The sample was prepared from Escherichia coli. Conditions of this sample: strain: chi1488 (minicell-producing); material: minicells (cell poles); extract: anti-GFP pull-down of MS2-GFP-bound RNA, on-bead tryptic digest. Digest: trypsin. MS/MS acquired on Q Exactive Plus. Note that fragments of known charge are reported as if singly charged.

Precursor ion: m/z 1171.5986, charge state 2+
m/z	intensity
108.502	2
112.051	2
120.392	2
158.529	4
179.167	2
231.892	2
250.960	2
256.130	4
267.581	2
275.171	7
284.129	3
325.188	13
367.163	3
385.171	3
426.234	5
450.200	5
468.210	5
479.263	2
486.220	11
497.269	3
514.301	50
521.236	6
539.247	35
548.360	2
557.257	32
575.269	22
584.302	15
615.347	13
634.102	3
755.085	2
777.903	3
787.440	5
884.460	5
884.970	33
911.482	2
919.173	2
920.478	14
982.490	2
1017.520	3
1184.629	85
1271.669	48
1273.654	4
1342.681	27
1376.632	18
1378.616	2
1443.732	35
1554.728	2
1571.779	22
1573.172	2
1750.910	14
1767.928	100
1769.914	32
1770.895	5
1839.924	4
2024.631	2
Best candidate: ETATTAPVQTASPAQTTATPAAGAK, probability 0.90
Chemical formula: C98H164N28O38; Calculated monoisotopic mass: 2341.1761 Da; Mass error: +2.8 ppm; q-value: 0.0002; From protein: Cell division protein DamX (damX, P11557); Residues: 308-332; Protein's organism: Escherichia coli; Observed mass: 2341.183 Da; Residues whose order the peaks leave open: E1-A6, P7-V8, P13-T16, T17-A18, P20-A22, G23-K25
Peak annotations:
108.502	2	unknown
112.051	2	unknown
120.392	2	unknown
158.529	4	unknown
179.167	2	unknown
231.892	2	unknown
250.960	2	unknown
256.130	4	int. ASP
267.581	2	unknown
275.171	7	y3
284.129	3	b3-18
325.188	13	int. PVQ
367.163	3	unknown
385.171	3	b4-18
426.234	5	int. PVQT
450.200	5	unknown
468.210	5	unknown
479.263	2	unknown
486.220	11	b5-18
497.269	3	y6-17
514.301	50	y6
521.236	6	unknown
539.247	35	unknown
548.360	2	unknown
557.257	32	b6-18
575.269	22	b6
584.302	15	y13-17^2
615.347	13	y7
634.102	3	unknown
755.085	2	unknown
777.903	3	y17-17^2
787.440	5	y9
884.460	5	y19^2
884.970	33	unknown
911.482	2	y20-17^2
919.173	2	unknown
920.478	14	unknown
982.490	2	b10-18
1017.520	3	unknown
1184.629	85	y13
1271.669	48	y14
1273.654	4	unknown
1342.681	27	y15
1376.632	18	unknown
1378.616	2	unknown
1443.732	35	y16
1554.728	2	unknown
1571.779	22	y17
1573.172	2	unknown
1750.910	14	y19-17
1767.928	100	y19
1769.914	32	unknown
1770.895	5	unknown
1839.924	4	unknown
2024.631	2	unknown